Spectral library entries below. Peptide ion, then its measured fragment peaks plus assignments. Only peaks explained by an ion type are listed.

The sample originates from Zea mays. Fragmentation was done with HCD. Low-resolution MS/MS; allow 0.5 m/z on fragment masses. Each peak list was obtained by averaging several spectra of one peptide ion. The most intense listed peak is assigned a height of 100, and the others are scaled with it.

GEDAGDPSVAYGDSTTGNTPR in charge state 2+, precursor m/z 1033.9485
187.10 24 b2
272.14 26 y2
284.19 23 b3-H2O
302.21 23 b3
355.30 20 y3-H2O or b4-H2O
373.26 18 b4 or y3
545.29 22 b6
645.45 13 y6
761.80 26 y15^2
810.46 14 b9-H2O or y16-H2O^2
828.41 16 b9
833.52 51 y8
834.61 25 y8 iso1
948.57 14 y9
1005.54 73 y10
1006.52 39 y10 iso1
1168.62 72 y11
1169.66 46 y11 iso1
1239.62 100 y12
1240.61 77 y12 iso1
1338.82 16 y13
1339.70 13 y13 iso1
1522.77 73 y15
Estimated confidence: 99%

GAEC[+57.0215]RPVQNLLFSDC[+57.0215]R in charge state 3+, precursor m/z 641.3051
175.12 10 y1
318.25 6 y2-NH3
335.24 77 y2
449.82 15 b8^2
506.88 20 b9^2
537.30 32 y4
563.51 22 b10^2
574.37 13 b5
667.44 6 y5-NH3
684.40 100 y5
685.35 26 y5 iso1
742.52 8 a7
770.49 18 b7
797.48 72 y6
798.48 18 y6 iso1
832.94 8 y13^2
897.67 12 y14^2
898.51 16 b8
910.62 8 y7
1012.57 31 b9
1013.54 10 b9 iso1
1024.66 11 y8
1097.68 10 a10
1125.62 14 b10
Estimated confidence: 99%

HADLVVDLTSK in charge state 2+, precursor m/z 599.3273
147.11 32 y1
181.12 49 a2
191.09 17 b2-H2O
209.15 100 b2
216.16 13 y2-H2O
234.16 45 y2
306.19 19 b3-H2O
318.24 18 y3-NH3 or b6^2
324.17 26 b3
335.24 26 y3
409.31 22 a4
437.31 29 b4
448.34 39 y4
536.38 34 b5
563.38 19 y5
590.62 39 precursor-H2O^2
635.46 22 b6
662.47 17 y6
750.49 51 b7
761.54 22 y7
863.64 18 b8
874.64 16 y8
989.62 62 y9
990.65 21 y9 iso1
1060.69 51 y10
Estimated confidence: 99%

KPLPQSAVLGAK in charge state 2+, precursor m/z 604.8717
129.10 53 y1-H2O
147.13 32 y1
226.16 24 b2
275.21 21 y3
321.33 34 b3-H2O
339.31 29 b3
388.28 13 y4
435.80 45 y9^2
596.13 71 precursor-H2O^2
645.46 10 y7
773.51 10 y8
821.60 17 b8
870.57 100 y9
871.58 29 y9 iso1
983.67 20 y10
991.72 10 b10
1062.68 9 b11
1080.76 29 y11
1081.71 11 y11 iso1
Estimated confidence: 99%